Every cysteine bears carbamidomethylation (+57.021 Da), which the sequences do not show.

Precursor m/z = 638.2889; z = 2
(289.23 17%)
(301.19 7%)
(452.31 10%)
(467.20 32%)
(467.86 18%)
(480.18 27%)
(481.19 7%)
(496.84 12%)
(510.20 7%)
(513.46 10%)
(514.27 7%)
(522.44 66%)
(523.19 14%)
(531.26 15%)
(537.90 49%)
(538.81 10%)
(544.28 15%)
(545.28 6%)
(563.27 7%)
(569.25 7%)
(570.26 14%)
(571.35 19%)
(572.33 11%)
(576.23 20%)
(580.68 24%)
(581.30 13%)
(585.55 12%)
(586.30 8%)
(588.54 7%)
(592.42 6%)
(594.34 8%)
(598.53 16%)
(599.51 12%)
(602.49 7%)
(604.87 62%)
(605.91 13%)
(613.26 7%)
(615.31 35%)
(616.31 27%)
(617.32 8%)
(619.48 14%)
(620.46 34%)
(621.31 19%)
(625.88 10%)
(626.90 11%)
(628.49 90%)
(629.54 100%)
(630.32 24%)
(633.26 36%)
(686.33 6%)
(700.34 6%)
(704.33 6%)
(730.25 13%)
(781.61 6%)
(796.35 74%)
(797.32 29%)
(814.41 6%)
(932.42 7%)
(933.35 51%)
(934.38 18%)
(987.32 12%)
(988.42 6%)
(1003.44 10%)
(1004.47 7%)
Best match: DVQHYGGTENR (0.99)
Elemental formula: C52H78N18O20; Matched intensity: 37%; Neutral mass: 1274.563 Da; Order taken from the database: G7-E9, N10-R11
Assignments:
* 289.23 = y2
* 467.20 = y8^2+
* 480.18 = b4
* 481.19 = b4 isotope
* 531.26 = y9^2+
* 576.23 = y5
* 580.68 = y10^2+
* 629.54 = p-H2O^2+
* 633.26 = y6
* 700.34 = b6
* 796.35 = y7
* 797.32 = y7 isotope
* 933.35 = y8
* 934.38 = y8 isotope
* 987.32 = b9
* 988.42 = b9 isotope

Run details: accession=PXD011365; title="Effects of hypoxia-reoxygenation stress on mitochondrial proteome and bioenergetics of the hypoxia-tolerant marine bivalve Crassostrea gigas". Organism(s): Magallana gigas. Sample conditions: material: gill mitochondria; extract: phosphoprotein-enriched mitochondrial proteins. Protein digestion was performed with trypsin. MS2 resolution: low (0.5 m/z tolerance).